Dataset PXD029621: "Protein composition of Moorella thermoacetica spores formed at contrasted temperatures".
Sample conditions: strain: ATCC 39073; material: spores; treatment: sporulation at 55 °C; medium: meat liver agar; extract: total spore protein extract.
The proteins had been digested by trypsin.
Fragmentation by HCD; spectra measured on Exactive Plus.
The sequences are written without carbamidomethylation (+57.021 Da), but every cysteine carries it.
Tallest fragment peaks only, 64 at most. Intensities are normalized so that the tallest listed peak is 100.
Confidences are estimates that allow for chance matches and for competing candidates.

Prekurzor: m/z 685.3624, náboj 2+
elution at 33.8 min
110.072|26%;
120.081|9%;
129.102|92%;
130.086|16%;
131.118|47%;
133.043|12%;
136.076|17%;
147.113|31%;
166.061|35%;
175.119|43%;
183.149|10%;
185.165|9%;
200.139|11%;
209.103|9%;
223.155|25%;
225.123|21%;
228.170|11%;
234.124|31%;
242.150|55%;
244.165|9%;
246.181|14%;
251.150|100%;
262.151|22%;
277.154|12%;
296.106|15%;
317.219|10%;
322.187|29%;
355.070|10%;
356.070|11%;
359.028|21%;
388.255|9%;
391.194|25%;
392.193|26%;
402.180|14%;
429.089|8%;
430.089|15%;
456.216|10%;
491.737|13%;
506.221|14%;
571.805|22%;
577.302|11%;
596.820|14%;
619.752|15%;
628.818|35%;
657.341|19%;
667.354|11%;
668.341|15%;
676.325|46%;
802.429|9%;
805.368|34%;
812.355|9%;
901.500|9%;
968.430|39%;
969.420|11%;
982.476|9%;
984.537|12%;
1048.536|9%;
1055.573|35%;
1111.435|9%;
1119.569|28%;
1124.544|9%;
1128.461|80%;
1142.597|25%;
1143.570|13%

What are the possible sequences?
LHAM[+15.9949]VDEVAAAVK - 0.99

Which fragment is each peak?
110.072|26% imm. H;
120.081|9% ?;
129.102|92% y1-H2O;
130.086|16% y1-NH3;
131.118|47% ?;
133.043|12% ?;
136.076|17% ?;
147.113|31% y1;
166.061|35% ?;
175.119|43% ?;
183.149|10% ?;
185.165|9% ?;
200.139|11% ?;
209.103|9% ?;
223.155|25% a2;
225.123|21% ?;
228.170|11% y2-H2O;
234.124|31% ?;
242.150|55% ?;
244.165|9% ?;
246.181|14% y2;
251.150|100% b2;
262.151|22% ?;
277.154|12% ?;
296.106|15% ?;
317.219|10% y3;
322.187|29% b3;
355.070|10% ?;
356.070|11% ?;
359.028|21% ?;
388.255|9% y4;
391.194|25% ?;
392.193|26% ?;
402.180|14% ?;
429.089|8% ?;
430.089|15% ?;
456.216|10% b8 2+;
491.737|13% b9 2+;
506.221|14% ?;
571.805|22% ?;
577.302|11% ?;
596.820|14% y12-CH4SO 2+;
619.752|15% ?;
628.818|35% y12 2+;
657.341|19% ?;
667.354|11% ?;
668.341|15% ?;
676.325|46% ?;
802.429|9% y8;
805.368|34% ?;
812.355|9% b7;
901.500|9% y9;
968.430|39% ?;
969.420|11% ?;
982.476|9% ?;
984.537|12% y10-CH4SO;
1048.536|9% y10;
1055.573|35% y11-CH4SO;
1111.435|9% ?;
1119.569|28% y11;
1124.544|9% b11;
1128.461|80% ?;
1142.597|25% ?;
1143.570|13% ?
Probable co-eluting peptide: LQCYEGLDESR (2+, m/z 685.31): 175.119 y1 | 242.150 b2 | 262.151 y2 | 391.194 y3 | 402.180 b3 | 506.221 y4 | 676.325 y6 | 805.368 y7 | 968.430 y8 | 1128.461 y9